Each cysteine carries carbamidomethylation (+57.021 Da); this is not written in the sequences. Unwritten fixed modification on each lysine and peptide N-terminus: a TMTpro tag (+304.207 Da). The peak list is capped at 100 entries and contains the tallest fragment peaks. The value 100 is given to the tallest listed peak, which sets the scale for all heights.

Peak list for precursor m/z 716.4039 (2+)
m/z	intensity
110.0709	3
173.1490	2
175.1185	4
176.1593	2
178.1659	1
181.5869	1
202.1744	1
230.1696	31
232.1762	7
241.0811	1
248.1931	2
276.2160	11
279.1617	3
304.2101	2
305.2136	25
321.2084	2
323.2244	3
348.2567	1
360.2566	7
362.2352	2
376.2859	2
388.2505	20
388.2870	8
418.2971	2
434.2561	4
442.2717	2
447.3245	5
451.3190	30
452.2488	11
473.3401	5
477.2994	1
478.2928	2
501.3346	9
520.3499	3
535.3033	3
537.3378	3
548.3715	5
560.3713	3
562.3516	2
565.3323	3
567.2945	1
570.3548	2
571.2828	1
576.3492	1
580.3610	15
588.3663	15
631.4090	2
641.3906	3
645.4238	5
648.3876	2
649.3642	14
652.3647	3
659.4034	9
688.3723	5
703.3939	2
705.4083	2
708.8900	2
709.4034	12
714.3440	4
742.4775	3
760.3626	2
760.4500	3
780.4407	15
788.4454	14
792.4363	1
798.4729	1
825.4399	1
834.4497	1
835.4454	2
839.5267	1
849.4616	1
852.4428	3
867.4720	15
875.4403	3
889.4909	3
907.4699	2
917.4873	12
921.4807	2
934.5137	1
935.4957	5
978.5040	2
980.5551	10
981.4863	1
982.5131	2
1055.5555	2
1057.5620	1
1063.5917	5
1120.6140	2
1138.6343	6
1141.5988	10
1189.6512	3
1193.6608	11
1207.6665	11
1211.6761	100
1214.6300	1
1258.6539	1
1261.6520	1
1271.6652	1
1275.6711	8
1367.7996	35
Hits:
1. M(ox)LSAEEK, 99%
Mass error: -0.3 ppm; Explained intensity: 32%; Cleavages seen: 6 of 6; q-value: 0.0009; Protein match: Hemoglobin fetal subunit beta (P02081); Location: 1-7; Measured neutral mass: 1430.793 Da; Order taken from the database: none
Fragment matches: 451.3190 -> y(1) | 580.3610 -> y(2) | 709.4034 -> y(3) | 780.4407 -> y(4) | 867.4720 -> y(5) | 980.5551 -> y(6) | 452.2488 -> b(1) | 565.3323 -> b(2) | 652.3647 -> b(3) | 852.4428 -> b(5) | 981.4863 -> b(6) | 562.3516 -> y(2)-H2O | 849.4616 -> y(5)-H2O | 501.3346 -> b(2)-CH4SO | 588.3663 -> b(3)-CH4SO | 659.4034 -> b(4)-CH4SO | 788.4454 -> b(5)-CH4SO | 917.4873 -> b(6)-CH4SO | 537.3378 -> a(2) | 305.2136 -> cleaved tag

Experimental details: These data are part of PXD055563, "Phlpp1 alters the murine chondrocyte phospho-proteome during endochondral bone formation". Taxon: Mus musculus. Sample details: material: chondrocytes; extract: total protein (unenriched); fraction: 12. Proteins were subjected to digestion with trypsin. The mass spectrometer used for acquisition was Orbitrap Fusion Lumos.